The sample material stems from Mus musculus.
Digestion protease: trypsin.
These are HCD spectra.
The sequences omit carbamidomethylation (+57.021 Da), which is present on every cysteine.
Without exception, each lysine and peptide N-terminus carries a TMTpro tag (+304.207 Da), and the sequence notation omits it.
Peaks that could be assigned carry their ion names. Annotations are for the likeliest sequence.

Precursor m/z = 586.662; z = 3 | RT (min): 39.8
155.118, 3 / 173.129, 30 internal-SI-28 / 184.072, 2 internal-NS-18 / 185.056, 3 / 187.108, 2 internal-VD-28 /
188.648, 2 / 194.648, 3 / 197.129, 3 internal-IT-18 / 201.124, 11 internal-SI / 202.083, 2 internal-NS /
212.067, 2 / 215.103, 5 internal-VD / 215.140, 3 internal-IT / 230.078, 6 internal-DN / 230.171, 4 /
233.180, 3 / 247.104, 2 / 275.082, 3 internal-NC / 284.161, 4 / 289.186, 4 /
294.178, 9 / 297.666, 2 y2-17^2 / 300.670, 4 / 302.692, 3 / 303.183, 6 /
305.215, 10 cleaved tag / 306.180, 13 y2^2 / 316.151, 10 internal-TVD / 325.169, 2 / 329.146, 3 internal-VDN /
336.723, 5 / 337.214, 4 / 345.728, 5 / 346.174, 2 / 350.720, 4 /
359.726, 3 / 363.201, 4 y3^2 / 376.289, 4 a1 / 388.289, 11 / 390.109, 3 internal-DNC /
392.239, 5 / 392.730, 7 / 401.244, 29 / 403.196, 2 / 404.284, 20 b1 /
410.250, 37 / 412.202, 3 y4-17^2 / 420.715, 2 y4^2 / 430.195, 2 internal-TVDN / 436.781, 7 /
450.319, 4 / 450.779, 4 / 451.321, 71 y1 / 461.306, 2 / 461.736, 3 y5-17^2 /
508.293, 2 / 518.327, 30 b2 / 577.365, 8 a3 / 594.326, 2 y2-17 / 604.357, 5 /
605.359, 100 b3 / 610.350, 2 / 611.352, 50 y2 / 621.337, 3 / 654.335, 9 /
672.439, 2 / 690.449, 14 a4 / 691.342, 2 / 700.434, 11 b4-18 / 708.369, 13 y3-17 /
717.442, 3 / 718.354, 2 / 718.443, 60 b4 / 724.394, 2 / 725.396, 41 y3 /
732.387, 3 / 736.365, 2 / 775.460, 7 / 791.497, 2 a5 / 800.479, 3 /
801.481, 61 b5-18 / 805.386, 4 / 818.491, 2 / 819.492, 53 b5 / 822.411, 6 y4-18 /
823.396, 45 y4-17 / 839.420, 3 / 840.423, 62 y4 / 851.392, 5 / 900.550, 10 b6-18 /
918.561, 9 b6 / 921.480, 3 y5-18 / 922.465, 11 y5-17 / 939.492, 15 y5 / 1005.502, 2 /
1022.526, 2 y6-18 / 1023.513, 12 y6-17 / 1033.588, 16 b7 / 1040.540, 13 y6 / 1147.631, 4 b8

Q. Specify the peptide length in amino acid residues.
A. 10 residues in total.

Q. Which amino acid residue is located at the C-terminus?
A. Lysine [K].

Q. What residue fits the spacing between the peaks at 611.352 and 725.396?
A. The gap amounts to 114.044; the matching residue is asparagine (N) at residue mass 114.043.

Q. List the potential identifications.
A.
#1 VNSITVDNCK (99%)

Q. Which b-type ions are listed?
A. b1, b2, b3, b4, b5, b6, b7 and b8.